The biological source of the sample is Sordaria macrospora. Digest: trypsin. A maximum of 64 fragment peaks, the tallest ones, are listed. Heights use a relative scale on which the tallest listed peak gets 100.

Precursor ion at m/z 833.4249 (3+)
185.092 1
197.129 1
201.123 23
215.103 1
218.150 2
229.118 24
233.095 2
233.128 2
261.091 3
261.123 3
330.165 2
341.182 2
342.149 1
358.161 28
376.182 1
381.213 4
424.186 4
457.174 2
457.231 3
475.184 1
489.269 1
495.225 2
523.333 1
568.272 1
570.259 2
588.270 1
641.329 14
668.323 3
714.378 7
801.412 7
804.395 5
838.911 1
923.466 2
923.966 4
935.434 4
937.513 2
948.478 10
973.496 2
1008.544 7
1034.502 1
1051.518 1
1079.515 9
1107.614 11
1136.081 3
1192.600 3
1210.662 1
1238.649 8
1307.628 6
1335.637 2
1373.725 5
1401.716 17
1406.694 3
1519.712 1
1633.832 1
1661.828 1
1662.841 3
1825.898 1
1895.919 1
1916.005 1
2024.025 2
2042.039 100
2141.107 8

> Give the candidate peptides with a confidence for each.
DLEVPVAVRPTSEAVMYPYYAK
Chance of being right: 0.99
Could also be: none in contention

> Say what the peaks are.
y2 218.15 | y3 381.21 | y5 641.33 | y6 804.40 | y7 935.43 | y8 1034.50 | y13 1519.71 | y16^2 923.47 | y18 2042.04 | y19 2141.11 | y19^3 714.38 | b2 229.12 | b3 358.16 | b4 457.23 | y18-H2O 2024.03 | a2 201.12 | a3 330.17 | internal VP 197.13 | internal YP-CO 233.13 | internal YP 261.12 | internal YPY 424.19 | internal PYYA 495.23 | internal PVAVR 523.33